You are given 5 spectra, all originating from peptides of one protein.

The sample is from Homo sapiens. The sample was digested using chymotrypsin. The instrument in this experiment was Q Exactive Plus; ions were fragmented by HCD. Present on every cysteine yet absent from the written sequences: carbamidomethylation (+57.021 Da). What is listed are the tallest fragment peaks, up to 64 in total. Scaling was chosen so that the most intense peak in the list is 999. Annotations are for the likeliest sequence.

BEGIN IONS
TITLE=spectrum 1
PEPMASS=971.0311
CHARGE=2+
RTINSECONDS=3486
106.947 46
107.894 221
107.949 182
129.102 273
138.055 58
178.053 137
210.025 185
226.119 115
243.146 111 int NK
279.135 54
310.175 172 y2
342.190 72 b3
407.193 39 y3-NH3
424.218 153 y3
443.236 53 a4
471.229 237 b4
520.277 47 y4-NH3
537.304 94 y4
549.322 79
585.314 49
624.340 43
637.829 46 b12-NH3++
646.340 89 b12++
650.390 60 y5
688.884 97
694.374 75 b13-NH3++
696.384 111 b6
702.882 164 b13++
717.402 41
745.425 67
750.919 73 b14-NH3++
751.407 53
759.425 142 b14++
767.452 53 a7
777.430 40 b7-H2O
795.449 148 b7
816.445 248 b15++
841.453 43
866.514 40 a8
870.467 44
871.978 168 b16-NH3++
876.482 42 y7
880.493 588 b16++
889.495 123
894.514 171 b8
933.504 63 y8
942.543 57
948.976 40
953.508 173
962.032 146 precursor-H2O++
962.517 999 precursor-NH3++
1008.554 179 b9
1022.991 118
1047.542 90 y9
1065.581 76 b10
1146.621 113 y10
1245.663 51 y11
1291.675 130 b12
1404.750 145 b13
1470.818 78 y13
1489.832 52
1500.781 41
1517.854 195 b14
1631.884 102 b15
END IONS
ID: NAREPKVVNGPEILNKY
Match probability: 0.99

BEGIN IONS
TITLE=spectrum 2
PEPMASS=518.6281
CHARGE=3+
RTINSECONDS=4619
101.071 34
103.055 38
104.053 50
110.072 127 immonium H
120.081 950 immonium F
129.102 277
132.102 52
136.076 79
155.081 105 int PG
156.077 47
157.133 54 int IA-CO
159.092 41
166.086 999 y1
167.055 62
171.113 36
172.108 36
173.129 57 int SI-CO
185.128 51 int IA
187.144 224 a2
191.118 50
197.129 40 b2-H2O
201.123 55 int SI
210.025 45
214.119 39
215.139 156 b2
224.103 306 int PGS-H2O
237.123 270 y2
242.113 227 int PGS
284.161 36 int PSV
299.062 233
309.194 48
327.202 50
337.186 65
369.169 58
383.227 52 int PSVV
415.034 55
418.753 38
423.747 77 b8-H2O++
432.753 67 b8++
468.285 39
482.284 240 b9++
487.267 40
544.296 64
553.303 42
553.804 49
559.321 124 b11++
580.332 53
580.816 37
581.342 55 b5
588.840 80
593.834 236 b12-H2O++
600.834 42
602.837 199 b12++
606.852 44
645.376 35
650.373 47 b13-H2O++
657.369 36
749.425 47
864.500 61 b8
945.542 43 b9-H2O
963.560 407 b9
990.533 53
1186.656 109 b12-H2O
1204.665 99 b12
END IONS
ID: TLKTHPSVVPGSIAF
Match probability: 0.99

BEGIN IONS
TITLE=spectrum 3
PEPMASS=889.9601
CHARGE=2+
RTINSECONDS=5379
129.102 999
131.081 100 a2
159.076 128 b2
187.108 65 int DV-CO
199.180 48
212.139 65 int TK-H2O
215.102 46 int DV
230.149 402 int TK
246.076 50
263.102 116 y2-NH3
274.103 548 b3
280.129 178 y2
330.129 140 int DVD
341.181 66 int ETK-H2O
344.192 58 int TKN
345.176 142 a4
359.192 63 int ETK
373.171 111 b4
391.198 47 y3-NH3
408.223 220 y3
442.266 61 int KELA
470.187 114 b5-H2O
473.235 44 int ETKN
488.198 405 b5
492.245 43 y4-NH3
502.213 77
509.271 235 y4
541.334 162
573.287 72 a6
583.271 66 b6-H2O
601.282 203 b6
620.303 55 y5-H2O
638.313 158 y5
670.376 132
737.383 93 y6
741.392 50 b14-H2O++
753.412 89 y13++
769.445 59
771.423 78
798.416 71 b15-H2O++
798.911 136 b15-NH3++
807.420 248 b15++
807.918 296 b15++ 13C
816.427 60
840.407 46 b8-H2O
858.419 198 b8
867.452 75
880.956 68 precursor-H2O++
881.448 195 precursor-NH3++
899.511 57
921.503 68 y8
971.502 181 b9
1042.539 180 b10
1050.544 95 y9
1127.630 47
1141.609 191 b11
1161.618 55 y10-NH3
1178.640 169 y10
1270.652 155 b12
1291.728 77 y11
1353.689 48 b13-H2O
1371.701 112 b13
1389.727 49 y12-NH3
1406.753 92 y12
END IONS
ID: SADVDIKELAVETKNF
Match probability: 0.99

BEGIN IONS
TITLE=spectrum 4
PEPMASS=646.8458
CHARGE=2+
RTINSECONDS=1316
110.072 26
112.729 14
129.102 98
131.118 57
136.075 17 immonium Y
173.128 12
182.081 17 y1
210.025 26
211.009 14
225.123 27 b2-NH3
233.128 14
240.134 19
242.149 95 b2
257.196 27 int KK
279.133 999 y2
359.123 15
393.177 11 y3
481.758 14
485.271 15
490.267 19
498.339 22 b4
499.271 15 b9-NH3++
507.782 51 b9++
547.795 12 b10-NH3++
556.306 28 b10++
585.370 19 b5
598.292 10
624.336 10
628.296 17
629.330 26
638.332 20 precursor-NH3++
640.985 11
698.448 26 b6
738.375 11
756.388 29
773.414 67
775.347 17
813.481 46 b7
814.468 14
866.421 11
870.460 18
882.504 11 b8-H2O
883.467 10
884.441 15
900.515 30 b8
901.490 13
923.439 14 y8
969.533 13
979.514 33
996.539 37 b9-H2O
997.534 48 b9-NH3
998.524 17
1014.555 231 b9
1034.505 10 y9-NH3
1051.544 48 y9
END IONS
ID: LQKKSIDSNPY
Match probability: 0.99

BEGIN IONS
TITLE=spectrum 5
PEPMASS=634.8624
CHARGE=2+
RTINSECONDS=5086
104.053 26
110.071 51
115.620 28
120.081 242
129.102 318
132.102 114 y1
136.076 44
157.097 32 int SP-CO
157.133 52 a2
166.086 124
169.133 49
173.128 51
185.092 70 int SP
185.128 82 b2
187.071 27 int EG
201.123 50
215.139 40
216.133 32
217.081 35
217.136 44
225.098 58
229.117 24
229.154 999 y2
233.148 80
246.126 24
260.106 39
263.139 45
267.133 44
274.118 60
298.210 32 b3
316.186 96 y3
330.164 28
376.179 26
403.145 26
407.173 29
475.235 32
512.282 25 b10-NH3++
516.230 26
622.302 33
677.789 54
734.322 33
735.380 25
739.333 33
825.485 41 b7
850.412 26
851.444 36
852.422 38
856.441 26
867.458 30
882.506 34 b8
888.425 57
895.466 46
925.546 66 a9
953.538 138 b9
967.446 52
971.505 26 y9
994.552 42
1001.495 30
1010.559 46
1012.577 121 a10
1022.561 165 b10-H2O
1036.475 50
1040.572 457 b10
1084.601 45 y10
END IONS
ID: LALLREEGASPL
Match probability: 0.99
Looks chimeric with: SKCVFLDADTL, 2+, precursor 634.81. Ions: 216.133 b2, 233.148 y2, 475.235 b4, 622.302 b5, 735.380 b6, 850.412 b7, 1036.475 b9

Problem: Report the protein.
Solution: Vesicle-fusing ATPase (NSF, P46459).

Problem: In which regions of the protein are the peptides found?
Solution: TLKTHPSVVPGSIAF (48-62), LQKKSIDSNPY (102-112), NAREPKVVNGPEILNKY (278-294), SADVDIKELAVETKNF (421-436), LALLREEGASPL (730-741).

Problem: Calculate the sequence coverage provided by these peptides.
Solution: Covered residues: 71/744 (10%).